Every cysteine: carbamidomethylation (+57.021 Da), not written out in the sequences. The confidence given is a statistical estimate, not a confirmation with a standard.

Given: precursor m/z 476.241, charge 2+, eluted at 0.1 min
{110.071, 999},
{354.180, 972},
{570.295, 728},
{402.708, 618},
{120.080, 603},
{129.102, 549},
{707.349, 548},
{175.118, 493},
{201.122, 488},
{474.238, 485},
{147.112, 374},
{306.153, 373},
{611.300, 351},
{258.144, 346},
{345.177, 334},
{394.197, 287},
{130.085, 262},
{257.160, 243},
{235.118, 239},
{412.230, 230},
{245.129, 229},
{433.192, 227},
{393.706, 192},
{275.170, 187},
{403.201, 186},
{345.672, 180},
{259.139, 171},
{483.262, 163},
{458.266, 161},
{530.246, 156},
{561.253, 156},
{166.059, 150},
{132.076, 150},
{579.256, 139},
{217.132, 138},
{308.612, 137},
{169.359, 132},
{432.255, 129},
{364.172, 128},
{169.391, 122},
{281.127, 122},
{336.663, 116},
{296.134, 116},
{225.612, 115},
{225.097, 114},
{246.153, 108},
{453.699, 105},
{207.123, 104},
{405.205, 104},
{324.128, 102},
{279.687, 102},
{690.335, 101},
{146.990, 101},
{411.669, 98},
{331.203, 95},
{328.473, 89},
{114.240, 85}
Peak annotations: imm. H 110.07, imm. F 120.08, y1-18 129.10, y1-17 130.09, y1 147.11, a2 217.13, internal-HS 225.10, b4^2+ 235.12, b2 245.13, y2-18 257.16, y2-17 258.14, y2 275.17, internal-HSA 296.13, y6-18^2+ 345.18, y6-17^2+ 345.67, y6^2+ 354.18, b3-18 364.17, y7-18^2+ 393.71, y7-17^2+ 394.20, y7^2+ 402.71, y3 412.23, internal-HSAH 433.19, y4 483.26, internal-PHSAH 530.25, y5 570.30, y6-17 690.34, y6 707.35
Interpretation: FPHSAHQK
Match confidence: secure
PTMs: none; Elemental formula: C43H62N14O11; Theoretical neutral mass: 950.4722 Da; Intensity explained: 64%; Protein: Large ribosomal subunit protein eL14 (RPL14, P50914); Protein positions: 64-71; Order not shown by the fragments: none

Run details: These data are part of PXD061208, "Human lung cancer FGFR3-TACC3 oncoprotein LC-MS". The sample was prepared from Homo sapiens. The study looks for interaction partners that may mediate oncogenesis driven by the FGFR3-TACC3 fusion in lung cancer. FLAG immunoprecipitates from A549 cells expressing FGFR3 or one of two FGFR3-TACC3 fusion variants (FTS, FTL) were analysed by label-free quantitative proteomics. RIPA lysis, anti-FLAG M2 bead immunoprecipitation, FASP trypsin digestion; nanoLC (C18, 60 min gradient) on Orbitrap Exploris 480 with FAIMS (-40/-60 V), DDA HCD, label-free. Conditions of this sample: strain: A549; material: cell lysate immunoprecipitate; extract: anti-FLAG immunoprecipitation. The enzyme used for digestion was trypsin. Measured on Orbitrap Exploris 480 (HCD).